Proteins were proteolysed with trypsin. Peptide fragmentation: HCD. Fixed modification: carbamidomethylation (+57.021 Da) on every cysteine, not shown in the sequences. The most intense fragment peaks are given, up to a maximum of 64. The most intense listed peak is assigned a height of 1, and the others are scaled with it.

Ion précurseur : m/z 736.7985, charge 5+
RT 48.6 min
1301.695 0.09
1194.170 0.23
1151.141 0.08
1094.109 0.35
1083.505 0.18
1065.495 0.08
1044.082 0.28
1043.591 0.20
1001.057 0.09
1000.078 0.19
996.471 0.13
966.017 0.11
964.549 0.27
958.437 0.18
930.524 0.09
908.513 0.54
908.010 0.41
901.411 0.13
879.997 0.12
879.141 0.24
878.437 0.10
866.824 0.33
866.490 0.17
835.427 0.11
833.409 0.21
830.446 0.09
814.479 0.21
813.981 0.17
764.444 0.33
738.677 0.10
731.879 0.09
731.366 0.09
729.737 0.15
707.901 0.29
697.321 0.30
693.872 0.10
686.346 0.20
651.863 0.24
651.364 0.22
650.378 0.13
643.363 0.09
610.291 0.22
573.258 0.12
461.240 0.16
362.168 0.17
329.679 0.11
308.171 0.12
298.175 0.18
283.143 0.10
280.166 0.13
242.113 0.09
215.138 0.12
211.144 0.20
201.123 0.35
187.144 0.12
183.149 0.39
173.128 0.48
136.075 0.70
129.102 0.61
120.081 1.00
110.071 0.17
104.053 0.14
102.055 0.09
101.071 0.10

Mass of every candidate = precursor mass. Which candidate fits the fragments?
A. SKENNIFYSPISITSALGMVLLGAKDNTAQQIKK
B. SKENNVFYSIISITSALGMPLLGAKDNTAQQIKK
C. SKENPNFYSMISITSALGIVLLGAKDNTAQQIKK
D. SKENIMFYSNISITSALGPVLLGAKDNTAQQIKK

Choice A (SKENNIFYSPISITSALGMVLLGAKDNTAQQIKK). In terms of matched b and y ions, the counts are 21 for A, 7 for B, 7 for C and 7 for D.

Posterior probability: 99%
Assigned peaks: y8 930.524, y12 1301.695, y12++ 651.364, y13++ +L 707.901, y14++ +L 764.444, y15++ +V 813.981, y17++ +GM 908.010, y18++ +L 964.549, y18+++ 643.363, y19++ +A 1000.078, y20++ +S 1043.591, y21++ +T 1094.109, y21+++ 729.737, y23++ +SI 1194.170, y25+++ +PI 866.490, b5 573.258, b6 +I 686.346, b7 +F 833.409, b8 +Y 996.471, b9 +S 1083.505, b25+++ 879.141, y1-H2O 129.102, b9-H2O 1065.495, int. IS-CO 173.128, int. PI-CO 183.149, int. IT-CO 187.144, int. IS 201.123, int. PI 211.144, int. IT 215.138, int. SPI-H2O 280.166, int. SPI 298.175, int. YSPI 461.240, imm(Q) 101.071, imm(E) 102.055, imm(M) 104.053, imm(F) 120.081, imm(Y) 136.075, y12++ 13C 651.863, y15++ 13C 814.479, y25+++ 13C 866.824, y17++ 13C 908.513